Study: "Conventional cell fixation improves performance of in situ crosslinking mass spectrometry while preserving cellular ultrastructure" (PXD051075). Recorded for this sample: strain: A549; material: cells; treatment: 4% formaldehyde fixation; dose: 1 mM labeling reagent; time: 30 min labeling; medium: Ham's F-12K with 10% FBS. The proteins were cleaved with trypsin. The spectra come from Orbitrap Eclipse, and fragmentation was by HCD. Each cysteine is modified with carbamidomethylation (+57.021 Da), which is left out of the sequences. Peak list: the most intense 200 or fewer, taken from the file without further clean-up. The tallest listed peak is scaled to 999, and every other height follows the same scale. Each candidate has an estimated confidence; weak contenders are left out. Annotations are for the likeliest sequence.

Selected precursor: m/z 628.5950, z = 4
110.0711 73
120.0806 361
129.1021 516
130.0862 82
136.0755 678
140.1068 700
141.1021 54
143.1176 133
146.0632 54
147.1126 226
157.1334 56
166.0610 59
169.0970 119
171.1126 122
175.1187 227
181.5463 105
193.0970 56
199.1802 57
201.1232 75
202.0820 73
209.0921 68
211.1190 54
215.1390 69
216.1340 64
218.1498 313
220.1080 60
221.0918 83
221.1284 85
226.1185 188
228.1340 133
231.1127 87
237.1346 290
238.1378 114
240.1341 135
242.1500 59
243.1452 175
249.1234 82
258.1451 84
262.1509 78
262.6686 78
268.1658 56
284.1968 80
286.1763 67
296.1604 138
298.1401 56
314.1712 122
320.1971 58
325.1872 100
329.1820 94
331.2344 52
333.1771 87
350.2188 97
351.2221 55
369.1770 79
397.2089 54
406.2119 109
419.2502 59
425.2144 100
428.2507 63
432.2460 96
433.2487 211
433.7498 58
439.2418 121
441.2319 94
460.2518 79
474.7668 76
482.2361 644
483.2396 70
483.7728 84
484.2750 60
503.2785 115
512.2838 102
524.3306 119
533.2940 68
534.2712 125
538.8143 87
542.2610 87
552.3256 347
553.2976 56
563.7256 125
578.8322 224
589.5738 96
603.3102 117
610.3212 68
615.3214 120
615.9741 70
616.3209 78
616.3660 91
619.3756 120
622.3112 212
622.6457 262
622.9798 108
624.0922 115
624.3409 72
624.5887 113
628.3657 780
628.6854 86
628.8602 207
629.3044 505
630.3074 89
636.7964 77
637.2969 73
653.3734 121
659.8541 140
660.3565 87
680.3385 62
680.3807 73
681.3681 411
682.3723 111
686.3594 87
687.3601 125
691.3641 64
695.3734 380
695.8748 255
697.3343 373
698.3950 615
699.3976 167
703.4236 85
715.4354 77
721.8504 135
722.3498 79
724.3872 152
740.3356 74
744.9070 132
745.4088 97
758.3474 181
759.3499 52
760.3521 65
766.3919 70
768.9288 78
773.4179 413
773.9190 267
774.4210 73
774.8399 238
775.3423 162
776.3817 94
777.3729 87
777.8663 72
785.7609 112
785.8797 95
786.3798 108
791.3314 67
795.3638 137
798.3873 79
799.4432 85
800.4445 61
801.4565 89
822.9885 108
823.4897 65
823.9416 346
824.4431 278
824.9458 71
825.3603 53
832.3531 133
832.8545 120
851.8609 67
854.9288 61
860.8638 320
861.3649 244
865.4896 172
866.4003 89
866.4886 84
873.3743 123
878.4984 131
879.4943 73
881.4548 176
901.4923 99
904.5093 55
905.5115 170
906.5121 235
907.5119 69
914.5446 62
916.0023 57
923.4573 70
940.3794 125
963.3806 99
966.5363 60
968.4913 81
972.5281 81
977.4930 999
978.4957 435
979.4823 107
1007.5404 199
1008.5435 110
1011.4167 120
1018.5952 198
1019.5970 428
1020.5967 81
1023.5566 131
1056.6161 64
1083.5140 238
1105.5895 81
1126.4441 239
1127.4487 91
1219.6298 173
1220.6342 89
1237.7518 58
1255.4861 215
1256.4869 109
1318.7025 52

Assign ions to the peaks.
147.11  y_1
218.15  y_2
333.18  y_3
432.25  y_4
533.29  y_5
977.49  y_9
1105.59  y_10
553.30  y_10++
1219.63  y_11
610.32  y_11++
1318.70  y_12
659.85  y_12++
695.37  y_13++
744.91  y_14++
773.42  y_15++
823.94  y_16++
916.00  y_17++
439.24  b_5
552.33  b_6
681.37  b_7
865.49  b_8
433.25  b_8++
966.54  b_9
483.77  b_9++
1023.56  b_10
512.28  b_10++
129.10  y_1-H2O
130.09  y_1-NH3
201.12  y_2-NH3
258.15  y_5-H2O++
211.12  b_2-NH3
474.77  b_9-H2O++
503.28  b_10-H2O++
524.33  a_6
653.37  a_7
624.09  precursor-H2O++++
624.34  precursor-NH3++++
228.13  internal GVA
268.17  internal PGL
298.14  internal PAE
325.19  internal GPGL
329.18  internal TGVA
397.21  internal PGLE
484.28  internal GLEK[Propionyl]
120.08  F immonium
433.75  b_8++ M+1
624.59  precursor-NH3++++ M+1
660.36  y_12++ M+1
682.37  b_7 M+1
695.87  y_13++ M+1
745.41  y_14++ M+1
773.92  y_15++ M+1
774.42  y_15++ M+2
824.44  y_16++ M+1
824.95  y_16++ M+2
866.49  b_8 M+1
978.50  y_9 M+1
1220.63  y_11 M+1

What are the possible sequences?
ARGPGLEK[Propionyl]TGVAVNKPAEFTVDAK, probability 90%

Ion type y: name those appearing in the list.
y1, y2, y3, y4, y5, y9, y10, y11, y12, y13, y14, y15, y16 and y17.